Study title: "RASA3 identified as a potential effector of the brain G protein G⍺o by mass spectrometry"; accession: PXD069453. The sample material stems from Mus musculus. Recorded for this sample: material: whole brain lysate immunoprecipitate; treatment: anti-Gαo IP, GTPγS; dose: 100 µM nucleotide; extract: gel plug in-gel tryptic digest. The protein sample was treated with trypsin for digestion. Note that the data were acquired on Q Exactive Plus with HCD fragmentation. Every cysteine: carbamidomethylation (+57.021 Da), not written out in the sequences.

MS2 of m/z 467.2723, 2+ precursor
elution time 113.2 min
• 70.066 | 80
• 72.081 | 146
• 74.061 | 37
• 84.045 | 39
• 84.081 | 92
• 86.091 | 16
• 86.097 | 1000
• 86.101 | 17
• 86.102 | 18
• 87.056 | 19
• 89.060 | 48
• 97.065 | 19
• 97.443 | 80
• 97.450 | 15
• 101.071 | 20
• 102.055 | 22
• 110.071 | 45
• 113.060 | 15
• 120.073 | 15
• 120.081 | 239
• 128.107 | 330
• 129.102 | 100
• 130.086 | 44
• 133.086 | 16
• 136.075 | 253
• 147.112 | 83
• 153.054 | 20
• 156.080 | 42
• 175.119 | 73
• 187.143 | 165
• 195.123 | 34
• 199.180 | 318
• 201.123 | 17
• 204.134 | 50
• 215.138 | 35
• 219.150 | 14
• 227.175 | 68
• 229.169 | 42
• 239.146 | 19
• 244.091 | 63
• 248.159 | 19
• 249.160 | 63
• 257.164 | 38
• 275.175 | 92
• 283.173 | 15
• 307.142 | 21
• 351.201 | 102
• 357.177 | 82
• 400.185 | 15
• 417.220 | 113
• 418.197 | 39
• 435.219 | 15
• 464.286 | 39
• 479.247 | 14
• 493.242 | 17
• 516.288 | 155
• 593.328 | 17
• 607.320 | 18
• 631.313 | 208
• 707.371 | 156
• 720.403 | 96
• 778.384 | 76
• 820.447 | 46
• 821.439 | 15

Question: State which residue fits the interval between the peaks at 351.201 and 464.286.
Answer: The gap equals 113.085 and corresponds to leucine or isoleucine (L/I), which has a residue mass of 113.084.

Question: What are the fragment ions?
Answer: 84.045 imm E-H2O, 84.081 imm K-NH3, 86.097 imm L/I, 87.056 imm N, 102.055 imm E, 120.081 imm F, 129.102 y1-H2O, 130.086 y1-NH3, 147.112 y1, 199.180 a2, 204.134 y2, 227.175 b2, 244.091 int NE, 351.201 y3, 357.177 int LNE, 464.286 y4, 593.328 y5, 707.371 y6, 820.447 y7

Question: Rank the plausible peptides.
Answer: LLNELFGK, probability 0.99

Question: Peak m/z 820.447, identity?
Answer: The annotation at m/z 820.447 is y7, which stands for the last 7 residues (LNELFGK), charge 1+.

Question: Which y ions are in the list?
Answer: y1, y2, y3, y4, y5, y6 and y7.

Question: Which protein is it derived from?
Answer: Adenylate cyclase type 1 (Adcy1, O88444), residues 326 to 333.

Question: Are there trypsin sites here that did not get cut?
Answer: Count: 0.